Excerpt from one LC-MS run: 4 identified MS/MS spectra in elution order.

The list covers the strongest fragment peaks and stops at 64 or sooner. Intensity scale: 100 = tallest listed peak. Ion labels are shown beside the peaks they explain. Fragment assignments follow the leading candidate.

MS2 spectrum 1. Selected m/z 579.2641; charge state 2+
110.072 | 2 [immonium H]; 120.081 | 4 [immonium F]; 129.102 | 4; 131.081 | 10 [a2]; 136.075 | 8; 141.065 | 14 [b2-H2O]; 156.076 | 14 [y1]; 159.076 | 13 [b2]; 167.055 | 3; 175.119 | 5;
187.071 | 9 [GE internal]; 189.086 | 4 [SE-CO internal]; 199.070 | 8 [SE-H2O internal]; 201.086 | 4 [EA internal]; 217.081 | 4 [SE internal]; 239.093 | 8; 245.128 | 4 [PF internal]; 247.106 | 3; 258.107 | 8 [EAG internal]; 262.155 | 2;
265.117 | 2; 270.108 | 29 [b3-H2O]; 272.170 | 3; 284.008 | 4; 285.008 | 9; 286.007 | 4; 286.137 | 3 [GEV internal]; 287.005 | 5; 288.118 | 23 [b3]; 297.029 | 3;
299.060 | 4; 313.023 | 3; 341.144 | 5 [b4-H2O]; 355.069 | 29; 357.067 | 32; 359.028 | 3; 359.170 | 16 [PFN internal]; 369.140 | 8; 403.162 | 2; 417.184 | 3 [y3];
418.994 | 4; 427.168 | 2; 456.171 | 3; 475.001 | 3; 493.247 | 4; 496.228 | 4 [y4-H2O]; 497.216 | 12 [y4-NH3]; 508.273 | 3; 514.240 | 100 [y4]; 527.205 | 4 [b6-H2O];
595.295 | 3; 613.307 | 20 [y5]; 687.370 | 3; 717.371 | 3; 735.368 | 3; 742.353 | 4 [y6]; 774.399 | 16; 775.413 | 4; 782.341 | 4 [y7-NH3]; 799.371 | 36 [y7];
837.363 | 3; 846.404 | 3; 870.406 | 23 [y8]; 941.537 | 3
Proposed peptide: ASEAGEVPFNH [0.99]
Modifications: none; Chemical formula: C50H72N14O18; Calculated monoisotopic mass: 1156.5149 Da

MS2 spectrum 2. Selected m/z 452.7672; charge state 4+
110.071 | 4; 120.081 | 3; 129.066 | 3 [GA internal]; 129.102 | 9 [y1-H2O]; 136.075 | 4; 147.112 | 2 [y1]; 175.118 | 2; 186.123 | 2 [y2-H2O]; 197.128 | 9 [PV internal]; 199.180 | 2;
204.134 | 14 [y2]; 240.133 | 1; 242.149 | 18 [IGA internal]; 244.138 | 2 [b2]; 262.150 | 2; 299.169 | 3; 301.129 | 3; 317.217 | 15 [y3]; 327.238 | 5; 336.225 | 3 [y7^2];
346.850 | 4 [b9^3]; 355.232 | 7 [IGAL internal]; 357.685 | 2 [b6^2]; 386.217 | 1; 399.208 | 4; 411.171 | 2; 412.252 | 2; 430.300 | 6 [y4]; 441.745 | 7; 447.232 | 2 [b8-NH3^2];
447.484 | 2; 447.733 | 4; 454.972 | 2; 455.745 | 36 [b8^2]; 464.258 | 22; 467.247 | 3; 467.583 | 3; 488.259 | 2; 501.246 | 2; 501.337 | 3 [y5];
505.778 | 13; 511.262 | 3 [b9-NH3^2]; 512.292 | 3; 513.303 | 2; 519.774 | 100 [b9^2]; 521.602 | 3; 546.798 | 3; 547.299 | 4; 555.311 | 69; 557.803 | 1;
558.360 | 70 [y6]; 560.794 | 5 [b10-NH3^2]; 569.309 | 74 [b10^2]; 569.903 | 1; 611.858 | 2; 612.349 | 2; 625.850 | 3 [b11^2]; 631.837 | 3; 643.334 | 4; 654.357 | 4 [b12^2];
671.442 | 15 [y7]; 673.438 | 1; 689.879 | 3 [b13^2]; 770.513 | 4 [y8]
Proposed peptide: RSQEGRPVQVIGALIGK [0.99]
Modifications: none; Chemical formula: C78H138N26O23; Calculated monoisotopic mass: 1807.0428 Da

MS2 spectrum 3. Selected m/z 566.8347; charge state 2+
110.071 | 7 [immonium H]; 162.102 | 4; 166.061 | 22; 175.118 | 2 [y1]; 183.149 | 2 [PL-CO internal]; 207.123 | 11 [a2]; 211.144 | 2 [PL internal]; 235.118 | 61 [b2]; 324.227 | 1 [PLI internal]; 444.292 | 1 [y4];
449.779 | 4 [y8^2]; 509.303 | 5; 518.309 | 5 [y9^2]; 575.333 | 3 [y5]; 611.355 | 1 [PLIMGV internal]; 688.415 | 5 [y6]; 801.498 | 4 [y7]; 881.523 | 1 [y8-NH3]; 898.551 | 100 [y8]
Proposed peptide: PHPLIMGVIR [0.99]
Modifications: none; Chemical formula: C52H89N15O11S; Calculated monoisotopic mass: 1131.6587 Da

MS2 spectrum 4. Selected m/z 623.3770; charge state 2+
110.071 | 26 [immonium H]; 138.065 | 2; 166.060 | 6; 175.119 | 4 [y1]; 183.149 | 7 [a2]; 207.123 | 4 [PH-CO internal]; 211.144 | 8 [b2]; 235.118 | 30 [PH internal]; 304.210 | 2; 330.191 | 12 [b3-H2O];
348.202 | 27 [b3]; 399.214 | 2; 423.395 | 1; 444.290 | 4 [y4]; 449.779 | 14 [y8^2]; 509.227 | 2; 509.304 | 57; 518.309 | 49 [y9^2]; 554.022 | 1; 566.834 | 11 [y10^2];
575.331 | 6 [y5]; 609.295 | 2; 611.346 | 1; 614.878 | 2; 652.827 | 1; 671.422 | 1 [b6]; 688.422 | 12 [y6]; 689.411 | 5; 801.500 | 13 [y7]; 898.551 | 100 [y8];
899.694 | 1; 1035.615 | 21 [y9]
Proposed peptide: IPHPLIMGVIR [0.99]
Modifications: none; Chemical formula: C58H100N16O12S; Calculated monoisotopic mass: 1244.7427 Da

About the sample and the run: Source species: Homo sapiens. The experiment used HCD for fragmentation.